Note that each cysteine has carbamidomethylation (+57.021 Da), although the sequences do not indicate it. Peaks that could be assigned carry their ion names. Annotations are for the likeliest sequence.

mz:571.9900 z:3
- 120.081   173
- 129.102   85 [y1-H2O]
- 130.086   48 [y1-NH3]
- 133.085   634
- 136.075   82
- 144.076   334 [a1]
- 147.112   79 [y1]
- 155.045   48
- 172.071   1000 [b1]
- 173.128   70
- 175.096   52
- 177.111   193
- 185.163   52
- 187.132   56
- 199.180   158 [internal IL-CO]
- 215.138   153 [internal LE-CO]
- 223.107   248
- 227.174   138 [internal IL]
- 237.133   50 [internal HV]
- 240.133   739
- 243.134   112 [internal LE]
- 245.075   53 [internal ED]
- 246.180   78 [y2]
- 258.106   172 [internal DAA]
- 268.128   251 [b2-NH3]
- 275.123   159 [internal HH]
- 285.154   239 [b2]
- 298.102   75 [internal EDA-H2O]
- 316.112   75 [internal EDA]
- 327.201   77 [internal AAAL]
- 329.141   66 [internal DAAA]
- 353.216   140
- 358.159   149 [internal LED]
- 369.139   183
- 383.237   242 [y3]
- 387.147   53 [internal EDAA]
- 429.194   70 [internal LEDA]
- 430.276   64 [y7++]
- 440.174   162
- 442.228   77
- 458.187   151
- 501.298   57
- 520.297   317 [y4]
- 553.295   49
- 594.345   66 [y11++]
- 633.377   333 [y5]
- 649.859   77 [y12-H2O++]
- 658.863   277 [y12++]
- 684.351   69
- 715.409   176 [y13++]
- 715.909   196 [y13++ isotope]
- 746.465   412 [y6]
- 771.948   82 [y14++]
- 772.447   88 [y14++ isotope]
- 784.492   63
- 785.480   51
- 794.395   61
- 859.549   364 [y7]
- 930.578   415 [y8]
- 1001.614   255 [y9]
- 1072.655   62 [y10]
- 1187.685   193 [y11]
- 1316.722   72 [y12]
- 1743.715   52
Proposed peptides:
* [Carbamyl]-QILEDAAALIIHHVK (prob. 0.99)
Calculated mass: 1712.9574 Da | Intensity explained: 68% | Bond coverage: 14 of 14 | From protein: Paired amphipathic helix protein Sin3a (SIN3A, Q96ST3) | Position in protein: 785-799 | Organism: Homo sapiens

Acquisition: The sample was obtained from Homo sapiens. The sample: run type: fraction series; strain: HEK293; material: cells; dose: 1 mg peptide; fraction: 03. Cleavage enzyme: trypsin. Fragmentation: HCD.